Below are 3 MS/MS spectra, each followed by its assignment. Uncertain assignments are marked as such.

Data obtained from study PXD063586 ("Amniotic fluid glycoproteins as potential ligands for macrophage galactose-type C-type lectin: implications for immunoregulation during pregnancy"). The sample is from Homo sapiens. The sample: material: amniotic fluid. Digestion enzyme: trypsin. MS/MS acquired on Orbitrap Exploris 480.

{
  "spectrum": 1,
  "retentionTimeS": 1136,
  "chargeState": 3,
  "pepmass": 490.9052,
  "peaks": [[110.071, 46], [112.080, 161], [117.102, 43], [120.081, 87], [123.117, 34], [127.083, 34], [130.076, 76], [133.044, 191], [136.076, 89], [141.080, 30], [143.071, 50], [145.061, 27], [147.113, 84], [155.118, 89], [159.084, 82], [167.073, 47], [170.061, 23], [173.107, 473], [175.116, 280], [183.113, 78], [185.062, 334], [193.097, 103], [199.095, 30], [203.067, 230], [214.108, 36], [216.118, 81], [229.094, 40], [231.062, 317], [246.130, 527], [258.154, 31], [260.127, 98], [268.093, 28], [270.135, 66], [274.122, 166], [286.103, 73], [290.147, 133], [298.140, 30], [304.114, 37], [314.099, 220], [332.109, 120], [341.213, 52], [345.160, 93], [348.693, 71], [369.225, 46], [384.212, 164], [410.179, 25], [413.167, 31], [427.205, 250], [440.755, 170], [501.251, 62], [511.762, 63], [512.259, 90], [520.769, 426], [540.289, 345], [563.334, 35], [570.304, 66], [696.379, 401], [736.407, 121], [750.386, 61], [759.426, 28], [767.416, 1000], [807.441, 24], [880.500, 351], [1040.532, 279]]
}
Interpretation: DDTVC[Carbamidomethyl]LAK[Formyl]LHDR, good, 90%
Matched intensity: 64% | Bond coverage: 10 of 11 | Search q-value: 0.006 | Organism: Homo sapiens | Precursor neutral mass: 1469.694 Da
Annotated peaks:
175.116 → y1
290.147 → y2
427.205 → y3
214.108 → y3²⁺
540.289 → y4
696.379 → y5
348.693 → y5²⁺
767.416 → y6
384.212 → y6²⁺
880.500 → y7
440.755 → y7²⁺
1040.532 → y8
520.769 → y8²⁺
570.304 → y9²⁺
231.062 → b2
332.109 → b3
410.179 → y3-NH3
750.386 → y6-NH3
511.762 → y8-H2O²⁺
512.259 → y8-NH3²⁺
314.099 → b3-H2O
413.167 → b4-H2O
203.067 → a2
304.114 → a3
274.122 → int. C[Carbamidomethyl]L
345.160 → int. C[Carbamidomethyl]LA
501.251 → int. C[Carbamidomethyl]LAK[Formyl]
110.071 → imm. H
133.044 → imm. C(cam)

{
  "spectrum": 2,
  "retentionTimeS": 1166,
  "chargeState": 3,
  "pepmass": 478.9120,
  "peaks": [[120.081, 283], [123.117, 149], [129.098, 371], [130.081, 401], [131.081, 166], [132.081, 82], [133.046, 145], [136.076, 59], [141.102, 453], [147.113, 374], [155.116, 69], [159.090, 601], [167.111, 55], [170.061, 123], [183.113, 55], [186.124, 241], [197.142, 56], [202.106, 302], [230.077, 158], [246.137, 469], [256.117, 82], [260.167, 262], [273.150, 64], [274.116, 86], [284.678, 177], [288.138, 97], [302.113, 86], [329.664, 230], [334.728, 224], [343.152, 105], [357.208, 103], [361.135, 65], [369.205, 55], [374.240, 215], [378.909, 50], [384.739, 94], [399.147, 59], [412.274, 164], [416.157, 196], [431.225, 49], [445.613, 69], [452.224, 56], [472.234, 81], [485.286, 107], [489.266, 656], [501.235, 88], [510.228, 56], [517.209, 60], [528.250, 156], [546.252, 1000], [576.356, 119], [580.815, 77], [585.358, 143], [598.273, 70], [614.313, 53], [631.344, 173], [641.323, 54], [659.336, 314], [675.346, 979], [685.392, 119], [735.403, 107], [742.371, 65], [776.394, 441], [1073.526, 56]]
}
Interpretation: K[Carbamidomethyl]SASDLTWDNLK, tentative, 60%; else [Carbamidomethyl]-KSASDLTWDNLK, speculative, 30%
The peaks do not settle the modification site.
Organism: Homo sapiens | Precursor neutral mass: 1433.714 Da
Annotated peaks (top candidate):
147.113 → y1
374.240 → y3
489.266 → y4
675.346 → y5
776.394 → y6
431.225 → b4
546.252 → b5
659.336 → b6
329.664 → y5-NH3²⁺
1073.526 → y9-H2O
641.323 → b6-H2O
742.371 → b7-H2O
631.344 → a6
230.077 → int. DN
302.113 → int. WD
361.135 → int. SASD
416.157 → int. WDN
159.090 → imm. W

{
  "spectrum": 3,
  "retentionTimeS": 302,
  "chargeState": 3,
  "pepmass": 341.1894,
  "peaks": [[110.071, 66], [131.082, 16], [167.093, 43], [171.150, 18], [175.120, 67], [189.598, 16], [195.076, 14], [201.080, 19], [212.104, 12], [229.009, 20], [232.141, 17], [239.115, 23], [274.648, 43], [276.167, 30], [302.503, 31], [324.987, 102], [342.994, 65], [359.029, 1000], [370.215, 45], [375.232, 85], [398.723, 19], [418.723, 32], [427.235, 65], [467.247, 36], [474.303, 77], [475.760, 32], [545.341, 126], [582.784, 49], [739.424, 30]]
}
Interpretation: APNH[Carbamidomethyl]AVVTR, good, 90%
Matched intensity: 33% | Bond coverage: 8 of 8 | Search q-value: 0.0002 | Organism: Homo sapiens | Precursor neutral mass: 1020.546 Da
Annotated peaks:
175.120 → y1
276.167 → y2
375.232 → y3
474.303 → y4
545.341 → y5
739.424 → y6
370.215 → y6²⁺
427.235 → y7²⁺
475.760 → y8²⁺
239.115 → b4²⁺
418.723 → y7-NH3²⁺
467.247 → y8-NH3²⁺
110.071 → imm. H